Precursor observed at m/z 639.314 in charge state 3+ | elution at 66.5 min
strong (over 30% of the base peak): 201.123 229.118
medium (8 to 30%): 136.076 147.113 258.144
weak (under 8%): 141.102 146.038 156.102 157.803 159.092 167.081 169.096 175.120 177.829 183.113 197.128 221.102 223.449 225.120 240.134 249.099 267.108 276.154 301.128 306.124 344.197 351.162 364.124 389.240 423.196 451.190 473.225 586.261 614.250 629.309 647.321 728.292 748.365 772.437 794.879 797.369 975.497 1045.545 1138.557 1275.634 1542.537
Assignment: DLVPSEHYNLTEEIEK
How sure: 0.99
Formula: C84H130N20O31 | Monoisotopic mass: 1914.9211 Da | Explained intensity: 76% | Bonds covered: 10 of 15 | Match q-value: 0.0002 | Protein's organism: Priestia megaterium | Precursor neutral mass: 1914.920 Da | Order not shown by the fragments: D1-L2, P4-E6, N9-L10
Ion assignments:
136.076: imm Y
147.113: y1+
197.128: internal VP
201.123: a2+
229.118: b2+
249.099: internal EH-H2O
258.144: y2-H2O+
267.108: internal EH
276.154: y2+
301.128: internal HY
389.240: y3+
451.190: internal PSEH
473.225: internal LTEE
629.309: y5-H2O+
647.321: y5+
748.365: y6+
794.879: y13++
975.497: y8+
1138.557: y9+
1275.634: y10+

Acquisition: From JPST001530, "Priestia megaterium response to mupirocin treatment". Biological source: Priestia megaterium NBRC 15308 = ATCC 14581. The sample: strain: NBRC 15308 (ATCC 14581). The digesting enzyme was trypsin. Instrument = Q Exactive.